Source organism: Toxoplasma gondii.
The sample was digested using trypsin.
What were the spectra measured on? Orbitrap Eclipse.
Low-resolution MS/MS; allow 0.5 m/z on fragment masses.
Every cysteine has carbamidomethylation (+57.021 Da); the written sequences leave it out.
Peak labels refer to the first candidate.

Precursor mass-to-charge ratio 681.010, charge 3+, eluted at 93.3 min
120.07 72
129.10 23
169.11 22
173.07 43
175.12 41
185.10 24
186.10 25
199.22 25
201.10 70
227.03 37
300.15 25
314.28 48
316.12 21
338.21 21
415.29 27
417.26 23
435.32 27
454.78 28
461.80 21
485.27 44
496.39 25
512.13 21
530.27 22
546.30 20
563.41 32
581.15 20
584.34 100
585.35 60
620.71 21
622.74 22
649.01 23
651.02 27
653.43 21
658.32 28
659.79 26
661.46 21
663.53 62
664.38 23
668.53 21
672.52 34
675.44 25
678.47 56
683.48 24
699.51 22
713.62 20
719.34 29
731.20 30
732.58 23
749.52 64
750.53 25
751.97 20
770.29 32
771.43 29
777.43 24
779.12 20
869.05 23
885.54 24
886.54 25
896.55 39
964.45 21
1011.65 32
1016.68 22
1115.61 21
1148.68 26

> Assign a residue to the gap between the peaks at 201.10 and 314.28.
The gap equals 113.18 and corresponds to leucine or isoleucine (L/I), which has a residue mass of 113.08.

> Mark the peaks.
y1 175.12 | y2 338.21 | y3 485.27 | y4 584.34 | y5 683.48 | y6 770.29 | y7 885.54 | y9 1115.61 | b2 201.10 | b3 314.28 | b15++ 779.12 | b5-H2O 496.39 | b9-H2O++ 454.78 | a2 173.07 | F immonium 120.07

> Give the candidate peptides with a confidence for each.
TVLLSLDPSDDDSVVFYR
Confidence in the match: 0.99
Other possibilities: none found

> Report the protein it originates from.
CLU central domain-containing protein (TGME49_298010, S8FEI7), residues 948 to 965.

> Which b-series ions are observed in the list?
b2, b3 and b15.